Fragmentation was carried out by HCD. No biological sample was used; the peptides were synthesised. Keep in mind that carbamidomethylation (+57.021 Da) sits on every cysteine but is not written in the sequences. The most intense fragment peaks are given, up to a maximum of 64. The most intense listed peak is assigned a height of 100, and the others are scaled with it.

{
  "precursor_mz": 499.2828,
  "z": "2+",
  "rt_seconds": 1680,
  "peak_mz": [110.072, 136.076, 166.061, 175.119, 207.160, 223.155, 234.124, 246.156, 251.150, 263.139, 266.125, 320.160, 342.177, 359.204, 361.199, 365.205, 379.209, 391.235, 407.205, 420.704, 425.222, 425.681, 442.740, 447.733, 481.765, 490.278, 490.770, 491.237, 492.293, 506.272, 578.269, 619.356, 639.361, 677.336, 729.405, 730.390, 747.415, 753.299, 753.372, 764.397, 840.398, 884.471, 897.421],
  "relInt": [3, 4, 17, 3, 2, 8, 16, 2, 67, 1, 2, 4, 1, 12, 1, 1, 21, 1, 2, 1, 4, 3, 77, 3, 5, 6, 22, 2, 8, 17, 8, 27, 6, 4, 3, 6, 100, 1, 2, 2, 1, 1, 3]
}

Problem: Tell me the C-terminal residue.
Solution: Arginine (R).

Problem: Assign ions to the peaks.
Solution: imm H at 110.072; y1 at 175.119; a2 at 223.155; b2 at 251.150; int HQ at 266.125; y3-17 at 342.177; y3 at 359.204; b3-18 at 361.199; y6-18^2 at 365.205; b3 at 379.209; y7^2 at 442.740; p-18^2 at 490.278; p-17^2 at 490.770; b4 at 492.293; y4 at 506.272; y5 at 619.356; b5 at 639.361; y6-18 at 729.405; y6-17 at 730.390; y6 at 747.415; y7 at 884.471

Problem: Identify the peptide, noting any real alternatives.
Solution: IHQLFPSR (very high, 99%)

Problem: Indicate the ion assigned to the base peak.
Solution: Peak m/z 747.415 -> y6: the last 6 residues (QLFPSR), charge 1+.